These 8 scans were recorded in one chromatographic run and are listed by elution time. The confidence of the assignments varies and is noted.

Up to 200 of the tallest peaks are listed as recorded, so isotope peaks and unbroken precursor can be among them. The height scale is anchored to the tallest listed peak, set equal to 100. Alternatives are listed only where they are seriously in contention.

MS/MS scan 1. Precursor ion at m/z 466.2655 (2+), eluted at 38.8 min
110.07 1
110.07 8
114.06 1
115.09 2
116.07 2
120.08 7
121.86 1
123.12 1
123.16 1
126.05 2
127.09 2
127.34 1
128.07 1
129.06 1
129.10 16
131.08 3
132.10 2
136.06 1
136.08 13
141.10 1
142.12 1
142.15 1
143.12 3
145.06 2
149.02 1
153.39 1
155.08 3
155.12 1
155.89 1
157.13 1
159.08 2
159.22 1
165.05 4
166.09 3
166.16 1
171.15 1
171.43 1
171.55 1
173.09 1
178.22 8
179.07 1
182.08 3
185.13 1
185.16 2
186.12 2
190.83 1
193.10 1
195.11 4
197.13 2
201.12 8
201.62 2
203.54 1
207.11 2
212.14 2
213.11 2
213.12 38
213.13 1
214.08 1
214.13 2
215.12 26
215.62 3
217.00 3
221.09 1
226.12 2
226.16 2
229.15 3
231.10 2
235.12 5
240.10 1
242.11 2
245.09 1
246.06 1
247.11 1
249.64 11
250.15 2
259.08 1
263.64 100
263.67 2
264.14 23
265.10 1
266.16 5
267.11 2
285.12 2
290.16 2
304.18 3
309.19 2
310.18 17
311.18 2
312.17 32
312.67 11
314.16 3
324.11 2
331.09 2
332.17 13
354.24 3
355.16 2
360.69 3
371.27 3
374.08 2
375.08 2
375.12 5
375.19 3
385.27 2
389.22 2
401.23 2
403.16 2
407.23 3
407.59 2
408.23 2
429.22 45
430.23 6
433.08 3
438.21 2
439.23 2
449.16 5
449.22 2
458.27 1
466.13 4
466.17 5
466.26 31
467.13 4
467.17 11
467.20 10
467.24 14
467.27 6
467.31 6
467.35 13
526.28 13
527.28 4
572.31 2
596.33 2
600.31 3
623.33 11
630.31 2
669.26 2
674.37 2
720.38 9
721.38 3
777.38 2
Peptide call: unidentified

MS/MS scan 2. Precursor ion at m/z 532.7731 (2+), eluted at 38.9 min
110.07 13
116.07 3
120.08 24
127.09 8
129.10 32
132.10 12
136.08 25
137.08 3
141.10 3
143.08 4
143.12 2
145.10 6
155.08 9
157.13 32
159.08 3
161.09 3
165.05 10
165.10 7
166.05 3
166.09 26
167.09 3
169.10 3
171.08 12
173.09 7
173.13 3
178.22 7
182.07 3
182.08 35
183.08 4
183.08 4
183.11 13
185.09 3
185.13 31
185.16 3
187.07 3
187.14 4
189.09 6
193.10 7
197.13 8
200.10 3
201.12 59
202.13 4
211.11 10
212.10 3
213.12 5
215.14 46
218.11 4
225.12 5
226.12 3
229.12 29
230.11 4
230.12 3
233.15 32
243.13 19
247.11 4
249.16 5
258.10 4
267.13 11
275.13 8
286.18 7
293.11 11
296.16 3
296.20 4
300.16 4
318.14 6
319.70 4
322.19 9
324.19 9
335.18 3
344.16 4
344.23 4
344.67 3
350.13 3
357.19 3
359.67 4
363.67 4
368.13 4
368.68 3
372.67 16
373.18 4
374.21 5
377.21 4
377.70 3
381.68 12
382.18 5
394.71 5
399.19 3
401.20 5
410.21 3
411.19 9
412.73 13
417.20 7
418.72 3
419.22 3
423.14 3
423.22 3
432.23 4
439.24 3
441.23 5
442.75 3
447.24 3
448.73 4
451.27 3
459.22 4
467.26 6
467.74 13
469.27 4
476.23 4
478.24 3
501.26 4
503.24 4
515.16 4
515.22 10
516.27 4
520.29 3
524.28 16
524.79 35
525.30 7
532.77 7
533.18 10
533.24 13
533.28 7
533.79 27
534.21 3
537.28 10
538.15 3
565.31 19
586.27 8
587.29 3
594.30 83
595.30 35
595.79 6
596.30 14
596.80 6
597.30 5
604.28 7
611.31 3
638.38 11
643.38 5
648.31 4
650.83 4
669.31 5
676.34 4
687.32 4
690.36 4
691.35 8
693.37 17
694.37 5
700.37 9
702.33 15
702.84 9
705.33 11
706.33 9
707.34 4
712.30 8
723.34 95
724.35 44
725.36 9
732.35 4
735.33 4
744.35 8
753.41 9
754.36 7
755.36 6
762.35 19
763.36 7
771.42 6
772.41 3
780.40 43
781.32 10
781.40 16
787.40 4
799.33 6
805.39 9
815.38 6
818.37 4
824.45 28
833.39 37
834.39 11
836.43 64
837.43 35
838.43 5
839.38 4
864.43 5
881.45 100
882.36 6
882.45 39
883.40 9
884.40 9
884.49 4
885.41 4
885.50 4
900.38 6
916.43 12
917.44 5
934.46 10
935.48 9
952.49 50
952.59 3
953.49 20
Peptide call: EVIEGYRAQ (prob. 98%)
Elemental formula: C46H73N13O16 | Monoisotopic mass: 1063.5298 Da
Ion assignments:
| m/z | ion |
|---|---|
| 218.11 | y2 |
| 374.21 | y3 |
| 537.28 | y4 |
| 594.30 | y5 |
| 723.34 | y6 |
| 836.43 | y7 |
| 418.72 | y7(2+) |
| 229.12 | b2 |
| 200.10 | y2-18 |
| 357.19 | y3-17 |
| 705.33 | y6-18 |
| 410.21 | y7-17(2+) |
| 211.11 | b2-18 |
| 324.19 | b3-18 |
| 201.12 | a2 |
| 532.77 | prec(2+) |
| 300.16 | IEG internal |
| 350.13 | EGY internal |
| 136.08 | imm. Y |
| 137.08 | imm. Y M+1 |
| 202.13 | a2 M+1 |
| 230.12 | b2 M+1 |
| 419.22 | y7(2+) M+1 |
| 595.30 | y5 M+1 |
| 706.33 | y6-18 M+1 |
| 707.34 | y6-18 M+2 |
| 724.35 | y6 M+1 |
| 725.36 | y6 M+2 |
| 837.43 | y7 M+1 |
| 838.43 | y7 M+2 |

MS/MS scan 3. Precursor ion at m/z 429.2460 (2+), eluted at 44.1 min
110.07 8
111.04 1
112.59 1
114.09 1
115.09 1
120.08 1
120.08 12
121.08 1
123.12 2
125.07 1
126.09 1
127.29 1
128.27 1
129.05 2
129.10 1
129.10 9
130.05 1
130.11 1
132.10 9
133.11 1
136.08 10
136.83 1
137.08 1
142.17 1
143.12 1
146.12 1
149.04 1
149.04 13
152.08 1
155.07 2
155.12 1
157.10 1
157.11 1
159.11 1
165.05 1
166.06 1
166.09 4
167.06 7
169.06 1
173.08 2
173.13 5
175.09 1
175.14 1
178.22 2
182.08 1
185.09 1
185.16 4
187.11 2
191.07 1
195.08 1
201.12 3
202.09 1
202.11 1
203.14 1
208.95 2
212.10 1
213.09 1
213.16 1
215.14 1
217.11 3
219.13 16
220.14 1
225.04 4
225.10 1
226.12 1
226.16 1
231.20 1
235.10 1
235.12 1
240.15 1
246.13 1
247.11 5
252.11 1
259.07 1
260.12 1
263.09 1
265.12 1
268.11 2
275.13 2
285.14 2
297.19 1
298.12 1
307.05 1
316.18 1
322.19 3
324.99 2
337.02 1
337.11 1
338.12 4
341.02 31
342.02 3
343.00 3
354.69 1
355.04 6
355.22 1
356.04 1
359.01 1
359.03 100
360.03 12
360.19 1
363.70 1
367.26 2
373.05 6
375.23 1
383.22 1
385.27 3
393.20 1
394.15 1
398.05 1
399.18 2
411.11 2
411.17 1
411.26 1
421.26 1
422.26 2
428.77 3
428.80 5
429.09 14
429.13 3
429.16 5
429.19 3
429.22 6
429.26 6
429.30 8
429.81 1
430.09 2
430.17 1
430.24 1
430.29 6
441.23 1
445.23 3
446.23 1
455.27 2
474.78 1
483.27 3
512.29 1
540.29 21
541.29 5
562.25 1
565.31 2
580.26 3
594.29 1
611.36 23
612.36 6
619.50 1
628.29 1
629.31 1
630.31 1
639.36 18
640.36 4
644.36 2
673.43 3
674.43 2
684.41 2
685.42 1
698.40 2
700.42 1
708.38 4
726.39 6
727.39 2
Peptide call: not identified

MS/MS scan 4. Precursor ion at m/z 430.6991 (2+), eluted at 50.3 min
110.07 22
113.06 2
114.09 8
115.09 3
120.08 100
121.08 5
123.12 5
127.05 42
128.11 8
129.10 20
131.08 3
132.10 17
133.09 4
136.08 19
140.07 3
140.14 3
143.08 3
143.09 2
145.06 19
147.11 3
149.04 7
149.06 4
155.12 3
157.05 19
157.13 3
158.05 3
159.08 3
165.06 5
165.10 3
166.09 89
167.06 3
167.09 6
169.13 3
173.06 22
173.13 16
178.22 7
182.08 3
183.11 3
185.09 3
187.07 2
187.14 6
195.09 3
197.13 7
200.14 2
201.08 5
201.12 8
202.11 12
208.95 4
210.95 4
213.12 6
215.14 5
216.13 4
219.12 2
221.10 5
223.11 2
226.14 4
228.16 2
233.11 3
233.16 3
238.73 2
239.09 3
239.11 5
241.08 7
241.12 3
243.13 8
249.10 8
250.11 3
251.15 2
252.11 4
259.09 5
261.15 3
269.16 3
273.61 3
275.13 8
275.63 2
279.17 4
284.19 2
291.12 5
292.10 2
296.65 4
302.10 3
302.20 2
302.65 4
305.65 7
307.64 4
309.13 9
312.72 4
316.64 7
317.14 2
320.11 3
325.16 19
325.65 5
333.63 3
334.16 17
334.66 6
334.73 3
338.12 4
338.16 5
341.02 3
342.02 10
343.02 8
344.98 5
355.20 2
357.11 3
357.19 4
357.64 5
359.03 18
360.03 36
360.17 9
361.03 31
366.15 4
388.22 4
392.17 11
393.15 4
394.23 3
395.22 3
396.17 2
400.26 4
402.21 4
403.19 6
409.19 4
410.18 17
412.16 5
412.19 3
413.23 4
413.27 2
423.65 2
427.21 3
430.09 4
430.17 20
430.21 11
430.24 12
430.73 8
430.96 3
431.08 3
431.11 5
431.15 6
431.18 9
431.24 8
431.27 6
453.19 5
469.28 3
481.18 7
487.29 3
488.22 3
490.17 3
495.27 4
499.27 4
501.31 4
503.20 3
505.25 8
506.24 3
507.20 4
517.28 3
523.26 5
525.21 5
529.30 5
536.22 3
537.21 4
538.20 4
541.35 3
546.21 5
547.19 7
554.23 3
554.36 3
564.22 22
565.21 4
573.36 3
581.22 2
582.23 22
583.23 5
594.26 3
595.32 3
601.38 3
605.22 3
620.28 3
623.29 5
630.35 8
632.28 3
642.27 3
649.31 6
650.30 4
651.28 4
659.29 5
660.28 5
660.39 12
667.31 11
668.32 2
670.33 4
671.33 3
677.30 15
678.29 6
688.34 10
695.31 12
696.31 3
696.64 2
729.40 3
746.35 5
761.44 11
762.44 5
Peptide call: GDGNHTLF (prob. 55%)
Ion assignments:
| m/z | ion |
|---|---|
| 166.09 | y1 |
| 279.17 | y2 |
| 517.28 | y4 |
| 688.34 | y6 |
| 173.06 | b2 |
| 481.18 | b5 |
| 582.23 | b6 |
| 695.31 | b7 |
| 499.27 | y4-18 |
| 670.33 | y6-18 |
| 564.22 | b6-18 |
| 677.30 | b7-18 |
| 145.06 | a2 |
| 453.19 | a5 |
| 554.23 | a6 |
| 667.31 | a7 |
| 309.13 | GNH internal |
| 410.18 | GNHT internal |
| 110.07 | imm. H |
| 120.08 | imm. F |
| 121.08 | imm. F M+1 |
| 167.09 | y1 M+1 |
| 583.23 | b6 M+1 |
| 668.32 | a7 M+1 |
| 696.31 | b7 M+1 |

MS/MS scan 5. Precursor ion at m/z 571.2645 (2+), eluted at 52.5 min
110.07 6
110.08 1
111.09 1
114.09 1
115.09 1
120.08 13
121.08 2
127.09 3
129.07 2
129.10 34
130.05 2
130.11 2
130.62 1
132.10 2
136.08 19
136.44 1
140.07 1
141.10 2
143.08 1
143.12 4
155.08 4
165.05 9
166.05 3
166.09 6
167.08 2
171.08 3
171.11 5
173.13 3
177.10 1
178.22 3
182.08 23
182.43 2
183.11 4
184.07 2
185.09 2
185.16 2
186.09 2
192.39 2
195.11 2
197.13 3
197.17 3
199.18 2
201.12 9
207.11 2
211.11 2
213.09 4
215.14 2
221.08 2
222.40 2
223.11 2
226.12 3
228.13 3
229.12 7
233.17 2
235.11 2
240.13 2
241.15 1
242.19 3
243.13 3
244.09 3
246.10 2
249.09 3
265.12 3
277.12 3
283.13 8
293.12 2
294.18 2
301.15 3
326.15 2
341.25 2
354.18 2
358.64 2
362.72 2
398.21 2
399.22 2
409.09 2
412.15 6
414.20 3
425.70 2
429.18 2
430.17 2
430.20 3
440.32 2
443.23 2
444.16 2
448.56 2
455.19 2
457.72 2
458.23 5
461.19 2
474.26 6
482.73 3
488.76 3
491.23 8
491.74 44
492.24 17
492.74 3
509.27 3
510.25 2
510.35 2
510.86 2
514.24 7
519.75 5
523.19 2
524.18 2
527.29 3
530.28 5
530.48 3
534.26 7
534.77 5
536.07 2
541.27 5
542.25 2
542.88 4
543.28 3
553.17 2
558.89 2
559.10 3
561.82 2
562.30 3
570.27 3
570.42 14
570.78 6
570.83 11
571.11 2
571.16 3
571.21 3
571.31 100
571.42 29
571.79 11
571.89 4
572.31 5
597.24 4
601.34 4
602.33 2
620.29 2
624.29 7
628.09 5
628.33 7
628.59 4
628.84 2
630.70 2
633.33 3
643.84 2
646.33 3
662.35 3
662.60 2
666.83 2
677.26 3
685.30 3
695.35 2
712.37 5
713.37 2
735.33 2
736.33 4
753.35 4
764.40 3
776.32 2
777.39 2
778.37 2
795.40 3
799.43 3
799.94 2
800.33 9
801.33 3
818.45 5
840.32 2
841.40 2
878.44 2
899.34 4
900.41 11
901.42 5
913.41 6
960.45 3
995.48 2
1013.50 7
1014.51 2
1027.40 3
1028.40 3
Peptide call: IGIDQGQM(ox)TY (prob. 95%)
Elemental formula: C48H76N12O18S | Monoisotopic mass: 1140.5121 Da | Protein match: Prickle-like protein 2 (PRICKLE2, Q7Z3G6) | Protein's organism: Homo sapiens
Ion assignments:
| m/z | ion |
|---|---|
| 182.08 | y1 |
| 283.13 | y2 |
| 430.17 | y3 |
| 171.11 | b2 |
| 399.22 | b4 |
| 527.29 | b5 |
| 712.37 | b7 |
| 960.45 | b9 |
| 265.12 | y2-18 |
| 412.15 | y3-18 |
| 597.24 | y5-18 |
| 840.32 | y7-18 |
| 509.27 | b5-18 |
| 510.25 | b5-17 |
| 695.35 | b7-17 |
| 795.40 | b8-64 |
| 841.40 | b8-18 |
| 143.12 | a2 |
| 136.08 | imm. Y |
| 713.37 | b7 M+1 |

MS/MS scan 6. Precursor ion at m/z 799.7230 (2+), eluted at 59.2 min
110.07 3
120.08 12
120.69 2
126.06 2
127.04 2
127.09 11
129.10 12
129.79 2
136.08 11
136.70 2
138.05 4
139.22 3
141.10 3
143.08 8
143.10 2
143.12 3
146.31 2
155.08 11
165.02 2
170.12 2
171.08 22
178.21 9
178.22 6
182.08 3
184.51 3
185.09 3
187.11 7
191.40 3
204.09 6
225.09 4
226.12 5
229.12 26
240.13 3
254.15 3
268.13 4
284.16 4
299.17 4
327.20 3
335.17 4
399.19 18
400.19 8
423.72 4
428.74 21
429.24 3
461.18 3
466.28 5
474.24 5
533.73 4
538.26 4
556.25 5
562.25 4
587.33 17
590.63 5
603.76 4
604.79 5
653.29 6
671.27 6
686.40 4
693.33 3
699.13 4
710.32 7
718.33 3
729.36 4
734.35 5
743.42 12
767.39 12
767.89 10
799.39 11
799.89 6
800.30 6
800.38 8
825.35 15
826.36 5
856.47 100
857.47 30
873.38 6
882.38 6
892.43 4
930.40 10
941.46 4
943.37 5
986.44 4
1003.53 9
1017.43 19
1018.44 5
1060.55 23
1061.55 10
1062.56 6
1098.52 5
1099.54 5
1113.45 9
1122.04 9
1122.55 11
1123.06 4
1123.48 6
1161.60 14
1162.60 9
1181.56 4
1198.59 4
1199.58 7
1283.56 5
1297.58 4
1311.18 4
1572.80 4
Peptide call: no confident match

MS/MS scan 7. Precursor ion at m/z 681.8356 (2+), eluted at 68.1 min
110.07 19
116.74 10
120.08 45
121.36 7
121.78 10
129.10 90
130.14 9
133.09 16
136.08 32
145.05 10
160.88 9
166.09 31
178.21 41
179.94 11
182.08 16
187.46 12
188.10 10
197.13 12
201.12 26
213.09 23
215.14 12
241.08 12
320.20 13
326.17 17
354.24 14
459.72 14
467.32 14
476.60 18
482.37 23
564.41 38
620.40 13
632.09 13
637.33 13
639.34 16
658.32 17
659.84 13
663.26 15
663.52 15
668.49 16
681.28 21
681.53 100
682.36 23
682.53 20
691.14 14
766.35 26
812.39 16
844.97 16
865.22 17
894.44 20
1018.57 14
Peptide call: unidentified

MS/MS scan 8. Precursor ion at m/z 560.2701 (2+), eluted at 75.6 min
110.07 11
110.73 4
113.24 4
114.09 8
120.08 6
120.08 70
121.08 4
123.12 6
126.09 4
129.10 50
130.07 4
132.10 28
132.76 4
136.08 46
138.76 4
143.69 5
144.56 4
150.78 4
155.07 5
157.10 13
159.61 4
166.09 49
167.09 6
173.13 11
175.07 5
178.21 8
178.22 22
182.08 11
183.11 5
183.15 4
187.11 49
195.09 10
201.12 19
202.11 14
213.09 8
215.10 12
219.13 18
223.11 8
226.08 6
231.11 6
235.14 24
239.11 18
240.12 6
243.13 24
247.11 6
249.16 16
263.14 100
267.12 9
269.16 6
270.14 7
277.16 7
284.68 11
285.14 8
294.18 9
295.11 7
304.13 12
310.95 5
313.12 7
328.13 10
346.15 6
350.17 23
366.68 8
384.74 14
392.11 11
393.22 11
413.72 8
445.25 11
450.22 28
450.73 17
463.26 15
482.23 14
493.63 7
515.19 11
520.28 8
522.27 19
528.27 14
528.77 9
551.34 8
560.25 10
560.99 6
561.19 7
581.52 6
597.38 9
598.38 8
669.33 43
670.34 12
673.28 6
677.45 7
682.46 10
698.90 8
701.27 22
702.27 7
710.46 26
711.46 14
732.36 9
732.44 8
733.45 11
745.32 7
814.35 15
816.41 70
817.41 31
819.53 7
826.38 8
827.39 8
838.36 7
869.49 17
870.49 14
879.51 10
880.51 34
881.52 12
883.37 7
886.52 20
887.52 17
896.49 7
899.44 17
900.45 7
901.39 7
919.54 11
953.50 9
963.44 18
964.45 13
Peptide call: GVM(ox)FFERAF (prob. 95%)
Elemental formula: C53H74N12O13S | Monoisotopic mass: 1118.5219 Da | Protein match: Cytochrome b-c1 complex subunit 9 (UQCR10, Q9UDW1) | Protein's organism: Homo sapiens
Ion assignments:
| m/z | ion |
|---|---|
| 166.09 | y1 |
| 393.22 | y3 |
| 522.27 | y4 |
| 669.33 | y5 |
| 816.41 | y6 |
| 963.44 | y7 |
| 482.23 | y7(2+) |
| 157.10 | b2 |
| 304.13 | b3 |
| 899.44 | y7-64 |
| 450.22 | y7-64(2+) |
| 129.10 | a2 |
| 528.27 | prec-64(2+) |
| 120.08 | imm. F |
| 121.08 | imm. F M+1 |
| 167.09 | y1 M+1 |
| 450.73 | y7-64(2+) M+1 |
| 528.77 | prec-64(2+) M+1 |
| 670.34 | y5 M+1 |
| 817.41 | y6 M+1 |
| 900.45 | y7-64 M+1 |

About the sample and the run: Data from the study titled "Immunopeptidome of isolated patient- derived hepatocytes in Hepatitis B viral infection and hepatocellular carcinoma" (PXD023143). Source organism: Homo sapiens. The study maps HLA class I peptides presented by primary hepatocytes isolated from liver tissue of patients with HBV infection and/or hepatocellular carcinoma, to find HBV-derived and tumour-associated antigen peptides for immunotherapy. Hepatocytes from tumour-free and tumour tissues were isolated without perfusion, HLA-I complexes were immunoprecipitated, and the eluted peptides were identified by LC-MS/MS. No protease step here; the peptides were measured undigested. Recorded with HCD fragmentation (instrument: Orbitrap Fusion Lumos).